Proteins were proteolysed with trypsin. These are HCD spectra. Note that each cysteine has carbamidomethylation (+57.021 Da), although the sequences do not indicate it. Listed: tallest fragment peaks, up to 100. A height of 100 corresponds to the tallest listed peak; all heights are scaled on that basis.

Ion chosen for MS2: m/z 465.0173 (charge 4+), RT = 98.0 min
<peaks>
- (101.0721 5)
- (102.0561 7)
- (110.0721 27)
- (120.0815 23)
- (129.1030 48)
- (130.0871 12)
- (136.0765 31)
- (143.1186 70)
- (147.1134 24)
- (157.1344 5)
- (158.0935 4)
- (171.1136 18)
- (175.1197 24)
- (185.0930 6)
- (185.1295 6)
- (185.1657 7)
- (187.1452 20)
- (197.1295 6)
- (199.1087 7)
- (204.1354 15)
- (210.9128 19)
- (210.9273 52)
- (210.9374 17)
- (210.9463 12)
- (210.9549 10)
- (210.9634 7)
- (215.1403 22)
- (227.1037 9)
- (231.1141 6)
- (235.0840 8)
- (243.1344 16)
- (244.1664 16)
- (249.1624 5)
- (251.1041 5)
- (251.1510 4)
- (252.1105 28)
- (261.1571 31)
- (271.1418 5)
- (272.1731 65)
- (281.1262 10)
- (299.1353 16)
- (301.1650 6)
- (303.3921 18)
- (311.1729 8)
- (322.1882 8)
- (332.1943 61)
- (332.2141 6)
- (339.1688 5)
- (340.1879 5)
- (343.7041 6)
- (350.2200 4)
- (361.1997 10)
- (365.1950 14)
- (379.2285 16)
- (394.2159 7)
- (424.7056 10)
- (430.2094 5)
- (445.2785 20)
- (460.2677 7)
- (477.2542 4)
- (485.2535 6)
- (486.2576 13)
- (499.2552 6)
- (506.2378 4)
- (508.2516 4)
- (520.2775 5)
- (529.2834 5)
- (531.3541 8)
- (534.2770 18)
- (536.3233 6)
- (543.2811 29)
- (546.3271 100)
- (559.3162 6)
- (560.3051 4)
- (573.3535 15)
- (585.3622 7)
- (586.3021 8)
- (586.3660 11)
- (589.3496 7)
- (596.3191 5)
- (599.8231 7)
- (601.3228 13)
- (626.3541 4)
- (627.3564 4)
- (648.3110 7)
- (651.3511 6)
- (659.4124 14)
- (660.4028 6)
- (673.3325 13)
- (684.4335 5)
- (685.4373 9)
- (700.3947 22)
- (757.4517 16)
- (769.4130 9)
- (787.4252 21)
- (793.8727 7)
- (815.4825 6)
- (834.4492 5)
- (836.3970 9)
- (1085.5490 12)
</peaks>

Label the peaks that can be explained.
Imm-H at 110.07 | y1-18 at 129.10 | y1-17 at 130.09 | y1 at 147.11 | y2 at 204.14 | b2-17 at 235.08 | b2 at 252.11 | y3 at 261.16 | internal-PSN-18 at 281.13 | internal-PSN at 299.14 | b5^2 at 301.17 | y4 at 332.19 | internal-HIV at 350.22 | b3 at 365.20 | b7^2 at 394.22 | y5 at 445.28 | b9-18^2 at 477.25 | b9^2 at 486.26 | b10-18^2 at 534.28 | b10^2 at 543.28 | y6 at 546.33 | b11^2 at 599.82 | b5 at 601.32 | internal-PSNLIT at 626.35 | y7 at 659.41 | b6 at 700.39 | b7-18 at 769.41 | b7 at 787.43 | b10 at 1085.55

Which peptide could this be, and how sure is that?
- NHIVHVSPSNLITIAGGK (0.99)

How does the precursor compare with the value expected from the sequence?
Computed m/z 465.0140, giving +7.1 ppm error.

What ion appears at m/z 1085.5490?
The peak at m/z 1085.5490 is assigned to b10, which represents the first 10 residues (NHIVHVSPSN), charge 1+.

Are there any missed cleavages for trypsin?
No missed cleavages.

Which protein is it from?
Glycerol-3-phosphate dehydrogenase (Gpo1, Q7K569), residues 412 to 429.